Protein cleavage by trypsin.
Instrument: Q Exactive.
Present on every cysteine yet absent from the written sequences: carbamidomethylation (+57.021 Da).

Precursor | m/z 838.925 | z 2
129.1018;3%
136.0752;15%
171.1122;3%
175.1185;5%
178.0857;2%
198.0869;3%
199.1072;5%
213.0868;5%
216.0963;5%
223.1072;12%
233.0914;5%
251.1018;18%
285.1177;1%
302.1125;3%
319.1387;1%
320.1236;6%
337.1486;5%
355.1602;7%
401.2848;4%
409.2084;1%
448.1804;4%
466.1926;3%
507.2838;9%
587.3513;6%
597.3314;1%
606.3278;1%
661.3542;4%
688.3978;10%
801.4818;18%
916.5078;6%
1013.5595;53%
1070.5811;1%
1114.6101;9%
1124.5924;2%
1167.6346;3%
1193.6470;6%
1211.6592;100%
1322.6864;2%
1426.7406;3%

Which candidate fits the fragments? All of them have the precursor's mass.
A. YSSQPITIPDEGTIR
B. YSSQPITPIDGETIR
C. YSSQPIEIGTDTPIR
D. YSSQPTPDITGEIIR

D

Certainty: 99%
Assignments:
175.1185,y1
401.2848,y3
587.3513,y5
688.3978,y6
801.4818,y7
916.5078,y8
1013.5595,y9
507.2838,y9(2+)
1114.6101,y10
1211.6592,y11
606.3278,y11(2+)
1426.7406,y13
251.1018,b2
466.1926,b4
1193.6470,y11-H2O
597.3314,y11-H2O(2+)
1322.6864,y12-NH3
661.3542,y12-H2O(2+)
233.0914,b2-H2O
320.1236,b3-H2O
448.1804,b4-H2O
223.1072,a2
171.1122,int. PT-CO
198.0869,int. SQ-H2O
199.1072,int. PT
213.0868,int. PD
216.0963,int. SQ
136.0752,immonium Y